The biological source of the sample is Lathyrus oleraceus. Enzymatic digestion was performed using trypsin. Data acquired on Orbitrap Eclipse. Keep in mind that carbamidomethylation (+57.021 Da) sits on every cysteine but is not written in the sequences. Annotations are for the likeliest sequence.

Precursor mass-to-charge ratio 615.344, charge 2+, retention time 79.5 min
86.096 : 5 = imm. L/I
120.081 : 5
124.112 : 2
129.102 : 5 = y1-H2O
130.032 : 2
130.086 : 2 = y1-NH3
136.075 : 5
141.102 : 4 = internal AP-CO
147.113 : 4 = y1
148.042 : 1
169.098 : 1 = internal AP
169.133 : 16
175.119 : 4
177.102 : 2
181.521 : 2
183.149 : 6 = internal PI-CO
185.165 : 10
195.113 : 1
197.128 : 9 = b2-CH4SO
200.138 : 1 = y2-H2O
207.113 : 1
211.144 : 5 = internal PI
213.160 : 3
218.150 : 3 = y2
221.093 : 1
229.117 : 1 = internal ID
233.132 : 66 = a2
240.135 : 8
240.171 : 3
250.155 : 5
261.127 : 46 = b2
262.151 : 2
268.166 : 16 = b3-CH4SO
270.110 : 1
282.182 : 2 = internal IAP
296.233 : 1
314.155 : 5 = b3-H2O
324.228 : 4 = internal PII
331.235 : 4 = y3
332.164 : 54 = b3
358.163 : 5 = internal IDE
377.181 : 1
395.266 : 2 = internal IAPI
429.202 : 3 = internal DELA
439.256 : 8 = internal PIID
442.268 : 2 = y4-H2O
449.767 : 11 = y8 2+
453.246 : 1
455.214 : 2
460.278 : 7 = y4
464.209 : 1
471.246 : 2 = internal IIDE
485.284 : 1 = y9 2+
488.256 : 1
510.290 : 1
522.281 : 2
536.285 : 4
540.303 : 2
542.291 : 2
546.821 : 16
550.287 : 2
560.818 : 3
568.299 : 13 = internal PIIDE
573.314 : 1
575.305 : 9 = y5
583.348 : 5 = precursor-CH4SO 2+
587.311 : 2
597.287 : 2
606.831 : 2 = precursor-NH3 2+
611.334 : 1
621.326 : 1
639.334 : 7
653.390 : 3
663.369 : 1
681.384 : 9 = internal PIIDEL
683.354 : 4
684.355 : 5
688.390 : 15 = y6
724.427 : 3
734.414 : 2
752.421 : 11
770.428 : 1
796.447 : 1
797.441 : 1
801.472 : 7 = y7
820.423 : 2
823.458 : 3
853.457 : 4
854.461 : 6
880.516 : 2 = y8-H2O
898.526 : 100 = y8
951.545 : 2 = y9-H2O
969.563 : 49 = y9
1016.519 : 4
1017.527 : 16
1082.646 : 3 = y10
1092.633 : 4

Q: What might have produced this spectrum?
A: M[+15.9949]IAPIIDELAK
Assignment confidence: 99%
Could also be: n/a
Likely interfering peptide: VIYGIFPTYR [z=2] - 175.12 [y1], 213.16 [b2], 536.29 [y4], 683.35 [y5], 853.46 [y7], 1016.52 [y8]